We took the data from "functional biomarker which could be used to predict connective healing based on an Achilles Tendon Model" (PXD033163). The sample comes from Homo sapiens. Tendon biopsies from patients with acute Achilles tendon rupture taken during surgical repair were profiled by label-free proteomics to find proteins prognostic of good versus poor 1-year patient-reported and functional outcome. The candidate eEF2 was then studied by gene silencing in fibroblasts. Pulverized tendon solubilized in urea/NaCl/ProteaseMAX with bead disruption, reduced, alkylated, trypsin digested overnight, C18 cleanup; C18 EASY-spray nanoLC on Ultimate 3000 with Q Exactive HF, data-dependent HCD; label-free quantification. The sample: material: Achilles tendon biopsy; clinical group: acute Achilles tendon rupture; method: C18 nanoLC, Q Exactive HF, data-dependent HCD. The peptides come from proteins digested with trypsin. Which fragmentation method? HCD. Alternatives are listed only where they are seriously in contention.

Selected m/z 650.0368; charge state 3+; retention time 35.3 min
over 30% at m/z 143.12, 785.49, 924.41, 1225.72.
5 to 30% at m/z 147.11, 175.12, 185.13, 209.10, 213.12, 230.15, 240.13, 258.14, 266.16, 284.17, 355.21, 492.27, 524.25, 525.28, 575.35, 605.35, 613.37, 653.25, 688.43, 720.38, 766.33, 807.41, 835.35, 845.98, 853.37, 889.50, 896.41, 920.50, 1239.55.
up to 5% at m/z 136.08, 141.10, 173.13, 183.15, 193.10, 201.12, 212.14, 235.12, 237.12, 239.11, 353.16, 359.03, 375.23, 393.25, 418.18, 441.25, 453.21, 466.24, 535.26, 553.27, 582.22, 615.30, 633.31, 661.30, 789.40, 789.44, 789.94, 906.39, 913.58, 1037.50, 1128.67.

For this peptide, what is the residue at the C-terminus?
Arginine, i.e. R.

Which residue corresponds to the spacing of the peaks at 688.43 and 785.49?
The two peaks differ by 97.06; this matches proline (P), residue mass 97.05.

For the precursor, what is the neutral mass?
Mass (neutral) 1947.089 Da, computed as (m/z − 1.00728) × 3.

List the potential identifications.
1. [+57.0215]-LSINTHPSQKPLSITVR (90%)

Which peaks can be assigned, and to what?
143.12,a1
173.13,int SI-CO
175.12,y1
201.12,int SI
230.15,a2
235.12,int HP
239.11,int TH
240.13,b2-H2O
258.14,b2
353.16,int NTH
375.23,y3
393.25,y7^2
441.25,int PSQK
466.24,int INTH
575.35,y5
613.37,y11^2
688.43,y6
785.49,y7
789.44,y14^2
789.94,y14^2 M+1
845.98,y15^2
889.50,y16^2
913.58,y8
1128.67,y10
1225.72,y11

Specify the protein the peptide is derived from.
Complement C3 (C3, P01024), residues 409 to 425.